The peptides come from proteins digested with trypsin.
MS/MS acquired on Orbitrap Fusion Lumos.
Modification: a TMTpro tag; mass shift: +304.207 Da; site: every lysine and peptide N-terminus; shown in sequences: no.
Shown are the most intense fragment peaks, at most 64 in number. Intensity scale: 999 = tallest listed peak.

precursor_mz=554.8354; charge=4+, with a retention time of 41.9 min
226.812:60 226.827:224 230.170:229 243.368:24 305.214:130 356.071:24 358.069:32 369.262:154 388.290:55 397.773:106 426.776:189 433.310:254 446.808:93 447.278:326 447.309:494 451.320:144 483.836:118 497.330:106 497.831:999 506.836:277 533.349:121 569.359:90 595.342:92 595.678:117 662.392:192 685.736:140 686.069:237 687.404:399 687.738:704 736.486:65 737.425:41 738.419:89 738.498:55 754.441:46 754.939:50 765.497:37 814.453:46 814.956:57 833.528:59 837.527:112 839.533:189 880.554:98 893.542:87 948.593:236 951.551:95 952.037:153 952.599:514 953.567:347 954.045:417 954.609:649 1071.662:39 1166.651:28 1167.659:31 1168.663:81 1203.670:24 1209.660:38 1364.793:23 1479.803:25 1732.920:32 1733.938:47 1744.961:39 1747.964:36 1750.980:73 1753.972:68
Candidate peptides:
  KDLTAADGQTRK [very strong]
Modifications: only the fixed ones
Elemental formula: C77[13C]21H169N21[15N]6O29
Calculated monoisotopic mass: 2215.3106 Da
Share of listed intensity explained: 19%
Backbone bonds with an ion: 6 of 11
Observed mass: 2215.312 Da
Order taken from the database: L3-A5, A6-D7, G8-Q9, T10-R11
Ion assignments: y5++ = 447.28; y1-H2O+ = 433.31; b3-NH3+ = 948.59; b7++ = 662.39; b2++ = 426.78; b1++ = 369.26; y1+ = 451.32; intact tag = 305.21; b5++ = 569.36; y5+ = 893.54; b9++ = 754.94; y11+ = 1479.80; y10+ = 1364.79